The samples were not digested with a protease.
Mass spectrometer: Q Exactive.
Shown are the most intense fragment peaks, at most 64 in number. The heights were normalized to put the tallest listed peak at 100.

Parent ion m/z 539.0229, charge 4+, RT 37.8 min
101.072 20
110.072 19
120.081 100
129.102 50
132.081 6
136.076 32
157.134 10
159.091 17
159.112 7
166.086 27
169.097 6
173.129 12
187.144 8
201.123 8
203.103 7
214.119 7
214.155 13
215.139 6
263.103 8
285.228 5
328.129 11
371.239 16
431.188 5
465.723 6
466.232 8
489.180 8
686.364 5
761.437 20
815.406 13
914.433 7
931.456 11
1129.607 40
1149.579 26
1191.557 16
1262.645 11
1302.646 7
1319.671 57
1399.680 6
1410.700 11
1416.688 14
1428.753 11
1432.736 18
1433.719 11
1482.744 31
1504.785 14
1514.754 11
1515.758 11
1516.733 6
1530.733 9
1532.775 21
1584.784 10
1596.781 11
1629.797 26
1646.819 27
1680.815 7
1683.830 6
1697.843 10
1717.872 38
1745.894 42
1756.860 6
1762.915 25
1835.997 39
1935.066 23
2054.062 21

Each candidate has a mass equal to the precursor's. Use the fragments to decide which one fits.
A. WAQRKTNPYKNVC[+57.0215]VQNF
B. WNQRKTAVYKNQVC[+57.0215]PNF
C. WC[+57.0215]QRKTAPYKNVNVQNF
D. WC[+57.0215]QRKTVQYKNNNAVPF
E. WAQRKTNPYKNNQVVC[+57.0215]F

Answer: C, WC[+57.0215]QRKTAPYKNVNVQNF.

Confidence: confident
Fragment assignments: [(101.07, "Imm-Q"), (120.08, "Imm-F"), (136.08, "Imm-Y"), (159.09, "Imm-W"), (166.09, "y1"), (169.10, "int(AP)"), (214.12, "int(NV)"), (263.10, "y2-NH3"), (466.23, "b7++"), (815.41, "b13-NH3++"), (914.43, "b7-NH3"), (931.46, "b7"), (1191.56, "b9"), (1302.65, "b10-NH3"), (1319.67, "b10"), (1416.69, "b11-NH3"), (1433.72, "b11"), (1504.79, "y13-H2O"), (1514.75, "b12-H2O"), (1515.76, "b12-NH3"), (1532.78, "b12"), (1629.80, "b13-NH3"), (1646.82, "b13"), (1745.89, "b14")]